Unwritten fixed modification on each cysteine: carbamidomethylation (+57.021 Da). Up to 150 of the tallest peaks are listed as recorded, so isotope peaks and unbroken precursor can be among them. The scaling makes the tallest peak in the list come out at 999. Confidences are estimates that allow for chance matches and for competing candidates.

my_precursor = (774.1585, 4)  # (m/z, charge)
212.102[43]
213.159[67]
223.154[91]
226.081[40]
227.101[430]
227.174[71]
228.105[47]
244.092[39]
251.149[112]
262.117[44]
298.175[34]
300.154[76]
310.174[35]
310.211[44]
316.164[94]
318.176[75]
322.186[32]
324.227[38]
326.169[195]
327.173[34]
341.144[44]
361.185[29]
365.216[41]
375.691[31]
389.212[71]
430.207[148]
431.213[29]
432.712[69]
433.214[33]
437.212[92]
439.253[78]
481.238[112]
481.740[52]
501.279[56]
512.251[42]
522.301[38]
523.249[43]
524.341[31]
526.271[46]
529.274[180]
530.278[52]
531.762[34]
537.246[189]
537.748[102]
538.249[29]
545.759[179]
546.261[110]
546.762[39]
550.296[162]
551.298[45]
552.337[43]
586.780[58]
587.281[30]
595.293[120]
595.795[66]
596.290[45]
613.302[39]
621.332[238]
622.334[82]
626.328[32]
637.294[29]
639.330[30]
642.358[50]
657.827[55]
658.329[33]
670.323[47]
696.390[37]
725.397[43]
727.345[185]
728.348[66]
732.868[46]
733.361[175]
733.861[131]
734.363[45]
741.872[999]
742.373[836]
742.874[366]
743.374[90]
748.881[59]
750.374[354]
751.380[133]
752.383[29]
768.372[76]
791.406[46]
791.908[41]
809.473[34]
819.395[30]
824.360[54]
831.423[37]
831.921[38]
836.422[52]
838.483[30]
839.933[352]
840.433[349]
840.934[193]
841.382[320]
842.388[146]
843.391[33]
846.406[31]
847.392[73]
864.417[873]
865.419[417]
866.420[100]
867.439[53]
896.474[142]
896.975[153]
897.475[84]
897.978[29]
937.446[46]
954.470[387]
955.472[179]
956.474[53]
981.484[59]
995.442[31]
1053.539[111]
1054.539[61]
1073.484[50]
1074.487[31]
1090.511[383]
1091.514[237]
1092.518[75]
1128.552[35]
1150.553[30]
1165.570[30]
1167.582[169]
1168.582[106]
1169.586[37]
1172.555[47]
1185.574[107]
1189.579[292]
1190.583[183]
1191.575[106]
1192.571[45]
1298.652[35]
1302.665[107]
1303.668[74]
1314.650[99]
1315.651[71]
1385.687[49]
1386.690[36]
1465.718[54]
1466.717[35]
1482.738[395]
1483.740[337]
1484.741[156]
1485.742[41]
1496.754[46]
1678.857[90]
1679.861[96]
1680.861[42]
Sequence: HIADLAENPEVILPVPAFNVINGGSHAGNK
Match confidence: 0.99
Other candidates: none
Molecular formula: C138H217N39O42 | Precursor mass error: +0.2 ppm | Cleavages seen: 26 of 29 | Protein's organism: Sparus aurata | Observed mass: 3092.605 Da | Residues whose order the peaks leave open: H1-I2, G28-K30
Peak identities: internal NP at 212.102, internal VI at 213.159, a2 at 223.154, internal EN-H2O at 226.081, internal PE at 227.101, internal IL at 227.174, internal PE 13C at 228.105, internal EN at 244.092, b2 at 251.149, internal FN at 262.117, internal IAD at 300.154, internal LPV at 310.211, internal PAF at 316.164, y3 at 318.176, b3 at 322.186, internal ILP at 324.227, internal PEV at 326.169, internal PEV 13C at 327.173, internal ENP at 341.144, internal FNV at 361.185, internal PVPA at 365.216, b7^2+ at 375.691, y4 at 389.212, internal PAFN at 430.207, internal PAFN 13C at 431.213, b8^2+ at 432.712, b8^2+ 13C at 433.214, b4 at 437.212, internal PEVI at 439.253, b9^2+ at 481.238, b9^2+ 13C at 481.740, a5 at 522.301, y5 at 526.271, internal PAFNV at 529.274, internal PAFNV 13C at 530.278, b10-NH3^2+ at 537.246, b10-NH3^2+ 13C at 537.748, b10-NH3^2+ 13C2 at 538.249, b10^2+ at 545.759, b10^2+ 13C at 546.261, b10^2+ 13C2 at 546.762, b5 at 550.296, b5 13C at 551.298, internal PEVIL at 552.337, b11-NH3^2+ at 586.780, b11-NH3^2+ 13C at 587.281, b11^2+ at 595.293, b11^2+ 13C at 595.795, y6 at 613.302, b6 at 621.332, b6 13C at 622.334, internal PVPAFN at 626.328, internal PAFNVI at 642.358, y13^2+ at 657.827, y13^2+ 13C at 658.329, y7 at 670.323, y8 at 727.345, y8 13C at 728.348, y15-H2O^2+ at 732.868, y15-NH3^2+ at 733.361, y15-NH3^2+ 13C at 733.861, y15-NH3^2+ 13C2 at 734.363, y15^2+ at 741.872, y15^2+ 13C at 742.373, y15^2+ 13C2 at 742.874, y15^2+ 13C3 at 743.374, b7 at 750.374, b7 13C at 751.380, b7 13C2 at 752.383, y16^2+ at 791.406, y16^2+ 13C at 791.908, y9-NH3 at 824.360, y17-NH3^2+ at 831.423, y17-NH3^2+ 13C at 831.921, a8 at 836.422, y17^2+ at 839.933, y17^2+ 13C at 840.433, y17^2+ 13C2 at 840.934, y9 at 841.382, y9 13C at 842.388, y9 13C2 at 843.391, b8-H2O at 846.406, b8-NH3 at 847.392, b8 at 864.417, b8 13C at 865.419, b8 13C2 at 866.420, y18^2+ at 896.474, y18^2+ 13C at 896.975, y18^2+ 13C2 at 897.475, y18^2+ 13C3 at 897.978, y10-NH3 at 937.446, y10 at 954.470, y10 13C at 955.472, y10 13C2 at 956.474, y11 at 1053.539, y11 13C at 1054.539, b10-NH3 at 1073.484, b10-NH3 13C at 1074.487, b10 at 1090.511, b10 13C at 1091.514, b10 13C2 at 1092.518, y12-NH3 at 1150.553, y12 at 1167.582, y12 13C at 1168.582, y12 13C2 at 1169.586, b11-NH3 at 1172.555, b11 at 1189.579, b11 13C at 1190.583, b12 at 1302.665, b12 13C at 1303.668, y13 at 1314.650, y13 13C at 1315.651, y14 at 1385.687, y14 13C at 1386.690, y15-NH3 at 1465.718, y15-NH3 13C at 1466.717, y15 at 1482.738, y15 13C at 1483.740, y15 13C2 at 1484.741, y15 13C3 at 1485.742, y17 at 1678.857, y17 13C at 1679.861, y17 13C2 at 1680.861

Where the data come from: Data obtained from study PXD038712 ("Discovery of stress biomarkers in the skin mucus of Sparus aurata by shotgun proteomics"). Taxon: Sparus aurata. Protease: trypsin. Which instrument? Q Exactive.